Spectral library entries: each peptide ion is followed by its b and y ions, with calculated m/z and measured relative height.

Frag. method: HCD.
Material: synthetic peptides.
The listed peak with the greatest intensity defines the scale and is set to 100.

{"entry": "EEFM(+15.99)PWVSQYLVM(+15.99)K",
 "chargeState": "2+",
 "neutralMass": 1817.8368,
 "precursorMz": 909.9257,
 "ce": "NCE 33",
 "masses": [147.113, 259.092, 294.148, 393.217, 406.161, 506.301, 633.831, 669.364, 884.455, 983.523, 1266.655],
 "heights": [55, 100, 60, 40, 49, 16, 21, 11, 47, 33, 60],
 "label": ["y1", "b2", "y2", "y3", "b3", "y4", "y10^2", "y5", "y7", "y8", "y10"]}

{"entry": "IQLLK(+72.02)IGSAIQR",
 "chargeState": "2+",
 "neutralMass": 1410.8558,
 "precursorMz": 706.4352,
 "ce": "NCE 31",
 "masses": [175.119, 242.150, 303.178, 355.234, 468.318, 472.780, 487.299, 555.350, 574.331, 585.864, 631.352, 649.893, 668.434, 744.436, 781.518, 944.552, 996.609, 1057.636, 1170.720],
 "heights": [20, 100, 10, 60, 7, 4, 13, 11, 19, 2, 72, 2, 11, 65, 2, 51, 1, 35, 44],
 "label": ["y1", "b2", "y2", "b3", "b4", "y8^2", "y4", "b10^2", "y5", "y10^2", "y6", "y11^2", "b5", "y7", "b6", "y8", "b9", "y9", "y10"]}

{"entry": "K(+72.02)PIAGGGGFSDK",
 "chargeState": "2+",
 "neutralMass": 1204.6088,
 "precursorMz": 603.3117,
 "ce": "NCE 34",
 "masses": [147.113, 262.140, 298.176, 349.172, 411.260, 482.297, 496.240, 503.254, 610.283, 667.305, 710.383, 724.326, 795.363, 908.447, 944.484, 1005.500, 1059.510],
 "heights": [24, 10, 35, 13, 60, 9, 3, 22, 7, 10, 5, 52, 100, 40, 5, 48, 8],
 "label": ["y1", "y2", "b2", "y3", "b3", "b4", "y4", "y11^2", "y6", "y7", "b8", "y8", "y9", "y10", "b10", "y11", "b11"]}